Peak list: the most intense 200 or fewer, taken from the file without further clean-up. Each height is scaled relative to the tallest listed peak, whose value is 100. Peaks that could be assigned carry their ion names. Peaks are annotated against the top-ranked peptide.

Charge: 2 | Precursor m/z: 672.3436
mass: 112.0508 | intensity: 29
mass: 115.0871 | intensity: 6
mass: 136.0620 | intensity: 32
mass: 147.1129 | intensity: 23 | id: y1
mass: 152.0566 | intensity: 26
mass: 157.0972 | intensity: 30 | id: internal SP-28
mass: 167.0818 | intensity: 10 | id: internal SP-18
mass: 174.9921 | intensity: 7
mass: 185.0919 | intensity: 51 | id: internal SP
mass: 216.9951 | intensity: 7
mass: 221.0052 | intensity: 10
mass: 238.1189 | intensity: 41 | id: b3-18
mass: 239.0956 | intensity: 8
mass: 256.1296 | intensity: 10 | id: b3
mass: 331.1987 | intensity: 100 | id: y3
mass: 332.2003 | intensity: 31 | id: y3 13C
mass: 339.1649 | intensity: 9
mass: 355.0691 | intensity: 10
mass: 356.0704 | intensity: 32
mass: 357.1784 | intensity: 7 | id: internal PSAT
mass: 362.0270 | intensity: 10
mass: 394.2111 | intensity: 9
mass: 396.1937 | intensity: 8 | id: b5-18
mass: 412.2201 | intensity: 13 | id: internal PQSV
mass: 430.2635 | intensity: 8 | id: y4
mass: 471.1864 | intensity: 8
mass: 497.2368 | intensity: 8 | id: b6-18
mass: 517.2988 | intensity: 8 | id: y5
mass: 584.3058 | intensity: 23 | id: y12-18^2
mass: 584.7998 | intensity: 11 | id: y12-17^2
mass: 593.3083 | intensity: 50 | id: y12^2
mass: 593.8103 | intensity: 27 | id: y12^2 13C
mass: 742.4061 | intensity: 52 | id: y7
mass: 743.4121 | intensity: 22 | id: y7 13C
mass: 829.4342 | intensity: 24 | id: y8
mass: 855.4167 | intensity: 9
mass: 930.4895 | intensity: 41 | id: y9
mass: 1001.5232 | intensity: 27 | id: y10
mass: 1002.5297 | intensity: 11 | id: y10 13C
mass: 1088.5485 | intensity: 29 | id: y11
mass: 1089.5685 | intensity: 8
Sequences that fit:
#1 ASPSATSPQSVPSK, probability 99%
Mods: none | Explained intensity: 75% | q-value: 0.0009 | Neutral mass: 1342.673 Da | Order taken from the database: A1-S2, P8-Q9, P12-S13

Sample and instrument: Species: Drosophila melanogaster. Proteins were digested with trypsin. Instrument = Q Exactive; fragmentation = HCD.